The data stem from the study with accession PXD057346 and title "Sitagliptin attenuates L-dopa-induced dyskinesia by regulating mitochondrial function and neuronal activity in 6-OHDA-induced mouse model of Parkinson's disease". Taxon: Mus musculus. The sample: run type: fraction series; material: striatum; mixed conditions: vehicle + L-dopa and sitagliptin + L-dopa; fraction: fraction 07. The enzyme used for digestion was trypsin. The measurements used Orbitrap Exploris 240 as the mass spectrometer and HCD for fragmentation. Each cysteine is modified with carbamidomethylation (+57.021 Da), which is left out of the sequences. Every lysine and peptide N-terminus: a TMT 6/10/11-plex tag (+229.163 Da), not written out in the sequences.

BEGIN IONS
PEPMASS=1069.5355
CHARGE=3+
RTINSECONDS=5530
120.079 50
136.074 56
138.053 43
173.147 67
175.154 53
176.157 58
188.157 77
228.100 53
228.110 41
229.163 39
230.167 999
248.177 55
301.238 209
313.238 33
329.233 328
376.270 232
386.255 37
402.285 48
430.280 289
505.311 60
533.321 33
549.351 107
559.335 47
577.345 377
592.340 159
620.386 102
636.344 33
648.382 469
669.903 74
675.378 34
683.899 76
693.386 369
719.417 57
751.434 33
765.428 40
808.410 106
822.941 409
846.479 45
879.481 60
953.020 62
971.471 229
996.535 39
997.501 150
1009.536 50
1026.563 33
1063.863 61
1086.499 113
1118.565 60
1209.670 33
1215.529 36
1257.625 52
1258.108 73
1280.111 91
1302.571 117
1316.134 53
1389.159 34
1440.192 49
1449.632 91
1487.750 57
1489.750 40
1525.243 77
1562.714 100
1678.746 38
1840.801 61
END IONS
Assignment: VTFAPTYKYDLFSEDYDTSEK, probability 0.99
Mods: only the fixed ones | Elemental formula: C140[13C]12H223N26[15N]3O46 | Precursor error: -14.6 ppm | Explained intensity: 83% | Backbone bonds with an ion: 19 of 20 | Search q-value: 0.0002 | Taxon: Mus musculus | Measured neutral mass: 3205.585 Da
Assigned peaks: 120.08 immonium F | 136.07 immonium Y | 230.17 whole tag | 301.24 a1 | 329.23 b1 | 376.27 y1 | 402.29 a2 | 430.28 b2 | 505.31 y2 | 549.35 a3 | 559.34 b3-H2O | 577.35 b3 | 592.34 y3 | 620.39 a4 | 636.34 internal-KYD | 648.38 b4 | 675.38 y4-H2O | 683.90 b8²⁺ | 693.39 y4 | 719.42 internal-PTYK | 765.43 b9²⁺ | 808.41 y5 | 822.94 b10²⁺ | 846.48 b6 | 879.48 b11²⁺ | 953.02 b12²⁺ | 971.47 y6 | 996.54 b13²⁺ | 997.50 internal-PTYKYD | 1009.54 b7 | 1063.86 p-NH3³⁺ | 1086.50 y7 | 1118.57 b15²⁺ | 1215.53 y8 | 1280.11 y17²⁺ | 1302.57 y9 | 1389.16 y19²⁺ | 1449.63 y10 | 1562.71 y11 | 1840.80 y13